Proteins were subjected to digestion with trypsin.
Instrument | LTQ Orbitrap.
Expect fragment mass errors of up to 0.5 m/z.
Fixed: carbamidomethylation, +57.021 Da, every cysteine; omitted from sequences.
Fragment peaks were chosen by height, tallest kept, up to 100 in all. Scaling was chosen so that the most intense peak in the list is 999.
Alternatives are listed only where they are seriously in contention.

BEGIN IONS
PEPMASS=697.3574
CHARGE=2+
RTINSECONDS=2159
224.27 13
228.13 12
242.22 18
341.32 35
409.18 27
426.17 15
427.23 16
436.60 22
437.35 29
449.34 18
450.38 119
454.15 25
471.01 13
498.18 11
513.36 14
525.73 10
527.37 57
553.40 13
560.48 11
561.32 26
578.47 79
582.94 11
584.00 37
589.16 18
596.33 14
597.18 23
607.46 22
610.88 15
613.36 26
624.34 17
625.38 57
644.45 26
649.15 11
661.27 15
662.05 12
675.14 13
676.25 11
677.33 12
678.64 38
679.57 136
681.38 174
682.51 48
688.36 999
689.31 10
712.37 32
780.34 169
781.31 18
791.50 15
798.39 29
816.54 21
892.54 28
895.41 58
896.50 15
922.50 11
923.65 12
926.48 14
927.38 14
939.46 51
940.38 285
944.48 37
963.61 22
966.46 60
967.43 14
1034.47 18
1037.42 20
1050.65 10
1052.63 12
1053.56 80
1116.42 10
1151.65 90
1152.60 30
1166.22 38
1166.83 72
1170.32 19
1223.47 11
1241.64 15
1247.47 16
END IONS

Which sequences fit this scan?
1) QVLICSDQPEAK[Label:13C(6)]	0.99

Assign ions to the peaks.
b3 341.32
b4-NH3 437.35
y4 450.38
y9^2+ 527.37
y5-NH3 561.32
y5 578.47
y10^2+ 584.00
b5-NH3 597.18
precursor-H2O^2+ 688.36
y7 780.34
y7 13C 781.31
b7-H2O 798.39
b7 816.54
y8 940.38
b8 944.48
y9 1053.56
y10 1166.83

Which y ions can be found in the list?
y4, y5, y7, y8, y9 and y10.

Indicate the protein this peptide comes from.
Metalloreductase STEAP3 (Steap3, Q8CI59), residues 164 to 175.

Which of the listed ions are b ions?
b3, b7 and b8.